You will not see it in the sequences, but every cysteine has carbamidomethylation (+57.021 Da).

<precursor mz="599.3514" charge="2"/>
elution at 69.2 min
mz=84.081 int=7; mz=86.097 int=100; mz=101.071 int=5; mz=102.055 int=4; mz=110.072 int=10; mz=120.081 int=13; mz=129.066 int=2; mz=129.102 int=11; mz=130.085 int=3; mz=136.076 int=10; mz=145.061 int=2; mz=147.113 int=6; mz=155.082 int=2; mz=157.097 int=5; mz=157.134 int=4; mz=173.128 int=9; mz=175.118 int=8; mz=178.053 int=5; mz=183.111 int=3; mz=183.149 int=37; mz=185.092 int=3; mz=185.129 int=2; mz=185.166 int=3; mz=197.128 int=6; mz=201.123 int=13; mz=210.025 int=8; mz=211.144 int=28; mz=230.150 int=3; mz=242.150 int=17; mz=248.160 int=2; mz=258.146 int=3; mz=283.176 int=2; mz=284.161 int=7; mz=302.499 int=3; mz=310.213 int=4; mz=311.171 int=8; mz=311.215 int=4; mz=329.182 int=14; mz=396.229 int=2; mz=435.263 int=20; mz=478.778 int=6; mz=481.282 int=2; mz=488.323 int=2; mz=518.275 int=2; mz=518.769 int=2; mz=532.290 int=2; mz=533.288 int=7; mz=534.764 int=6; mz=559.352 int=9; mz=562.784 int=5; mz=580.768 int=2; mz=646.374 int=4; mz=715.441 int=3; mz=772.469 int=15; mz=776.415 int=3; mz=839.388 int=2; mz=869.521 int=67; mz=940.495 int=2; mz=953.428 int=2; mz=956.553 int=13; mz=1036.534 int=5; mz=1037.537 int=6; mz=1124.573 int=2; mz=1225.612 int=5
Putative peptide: GALSPGGVASLLR
Assignment confidence: almost certain
Molecular formula: C52H92N16O16
Calculated mass: 1196.6877 Da
Precursor mass error: +0.4 ppm
Bonds covered: 8 of 12
Measured neutral mass: 1196.688 Da
Cleavage: one end was not made by the enzyme
Ion assignments: 175.118: y1 +R, 488.323: y4 +SLL, 559.352: y5 +A, 715.441: y7 +GV, 772.469: y8 +G, 869.521: y9 +P, 435.263: y9++, 956.553: y10 +S, 478.778: y10++, 129.066: b2 +GA, 242.150: b3 +L, 329.182: b4 +S, 311.171: b4-H2O, 101.071: a2, 129.102: int GV-CO, 155.082: int PG, 157.097: int GV, 157.134: int AL-CO, 173.128: int LS-CO, 183.111: int LS-H2O, 185.092: int SP, 185.129: int AL, 201.123: int LS, 258.146: int VAS, 86.097: Imm-L/I

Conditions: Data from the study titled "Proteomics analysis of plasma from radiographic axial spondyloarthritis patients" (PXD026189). Material from Homo sapiens was analysed. Experimental condition: material: depleted plasma; time: baseline; treatment: none (pre-treatment); clinical group: axial spondyloarthritis, responder. Enzyme used for proteolysis: trypsin. Source instrument: Q Exactive HF.